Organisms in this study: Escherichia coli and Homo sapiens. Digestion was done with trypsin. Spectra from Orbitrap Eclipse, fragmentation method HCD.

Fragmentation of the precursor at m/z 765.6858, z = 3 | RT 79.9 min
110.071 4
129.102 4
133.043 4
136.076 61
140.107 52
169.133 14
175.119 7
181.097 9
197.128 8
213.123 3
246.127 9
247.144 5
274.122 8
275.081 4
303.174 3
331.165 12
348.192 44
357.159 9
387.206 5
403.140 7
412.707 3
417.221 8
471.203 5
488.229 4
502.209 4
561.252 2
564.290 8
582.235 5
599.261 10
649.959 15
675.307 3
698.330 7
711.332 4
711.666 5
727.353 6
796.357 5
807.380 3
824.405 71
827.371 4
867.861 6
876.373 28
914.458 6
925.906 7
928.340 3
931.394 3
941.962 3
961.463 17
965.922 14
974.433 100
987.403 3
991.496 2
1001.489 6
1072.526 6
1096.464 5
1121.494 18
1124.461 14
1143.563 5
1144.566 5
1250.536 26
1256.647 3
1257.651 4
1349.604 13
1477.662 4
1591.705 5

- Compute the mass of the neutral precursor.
  2294.036 Da, the result of (m/z minus 1.00728) times 3.

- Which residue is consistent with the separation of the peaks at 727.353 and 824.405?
  It works out to 97.052, which fits proline (P) (residue mass 97.053).

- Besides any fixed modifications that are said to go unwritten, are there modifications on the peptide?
  Yes. Modification list: propionylation on K2, carbamidomethylation on C5 and carbamidomethylation on C10.

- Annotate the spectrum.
  y1 (175.119), y2 (303.174), y3 (417.221), y4 (564.290), y5 (727.353), y6 (824.405), y6^2 (412.707), y7 (961.463), y8 (1121.494), y8^2 (561.252), y9 (1250.536), y10 (1349.604), y10^2 (675.307), y11 (1477.662), y12 (1591.705), y12^2 (796.357), y13^2 (876.373), y14^2 (925.906), y15^2 (974.433), y15^3 (649.959), y16^3 (711.332), b2 (348.192), y6-NH3 (807.380), y13-NH3^2 (867.861), y15-NH3^2 (965.922), b2-NH3 (331.165), int. PV-CO (169.133), int. PV (197.128), int. C[Carbamidomethyl]N (275.081), int. PVC[Carbamidomethyl] (357.159), int. C[Carbamidomethyl]NQ (403.140), int. PVC[Carbamidomethyl]N (471.203), int. VC[Carbamidomethyl]NQ (502.209), int. PVC[Carbamidomethyl]NQ (599.261), int. PVC[Carbamidomethyl]NQV (698.330), immonium H (110.071), immonium C(cam) (133.043), immonium Y (136.076), y16^3+i (711.666)

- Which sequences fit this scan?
  1. YK[Propionyl]PVC[Carbamidomethyl]NQVEC[Carbamidomethyl]HPYFNQR, 90%